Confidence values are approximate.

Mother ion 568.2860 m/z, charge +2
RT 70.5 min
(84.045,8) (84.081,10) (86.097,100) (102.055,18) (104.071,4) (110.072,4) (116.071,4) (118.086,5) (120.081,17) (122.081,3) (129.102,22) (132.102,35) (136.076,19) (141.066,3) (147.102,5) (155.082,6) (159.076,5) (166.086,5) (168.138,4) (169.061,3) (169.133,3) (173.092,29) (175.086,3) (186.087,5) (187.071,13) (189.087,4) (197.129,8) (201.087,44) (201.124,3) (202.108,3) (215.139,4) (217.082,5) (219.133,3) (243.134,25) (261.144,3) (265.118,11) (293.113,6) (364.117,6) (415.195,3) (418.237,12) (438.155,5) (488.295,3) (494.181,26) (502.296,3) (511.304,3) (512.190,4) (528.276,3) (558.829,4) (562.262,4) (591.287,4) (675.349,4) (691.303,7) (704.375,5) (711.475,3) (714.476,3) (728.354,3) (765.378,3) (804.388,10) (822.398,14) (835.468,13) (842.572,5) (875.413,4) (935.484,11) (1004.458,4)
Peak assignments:
mz,ion
132.102,y1 +L
261.144,y2 +E
765.378,y6
822.398,y7 +G
935.484,y8 +I
201.087,b2 +AE
728.354,b7
1004.458,b9 +FE
243.134,y2-H2O
804.388,y7-H2O
173.092,a2
415.195,internal GNKD
84.045,immonium E-H2O
84.081,immonium K-NH3
86.097,immonium L/I
102.055,immonium E
120.081,immonium F
Candidate: AEIGNKDFEL (99%)
Modified residues: none
Calculated monoisotopic mass: 1134.5557 Da
Bonds covered: 6 of 9
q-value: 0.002
Protein match: Dolichyl-diphosphooligosaccharide--protein glycosyltransferase subunit STT3A (STT3A, P46977)
Location: 666-675
Species: Homo sapiens
Neutral mass: 1134.557 Da

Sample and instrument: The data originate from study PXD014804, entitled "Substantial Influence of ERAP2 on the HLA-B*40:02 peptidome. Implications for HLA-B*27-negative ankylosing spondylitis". The sample comes from Homo sapiens. Conditions of this sample: strain: HMy2.C1R transfected with HLA-B*40:02; material: B lymphoblastoid cells; extract: HLA class I-bound peptides (W6/32 immunoaffinity, acid elution). Which protease was used? None; the peptides were measured undigested. Instrument: Q Exactive (fragmentation by HCD).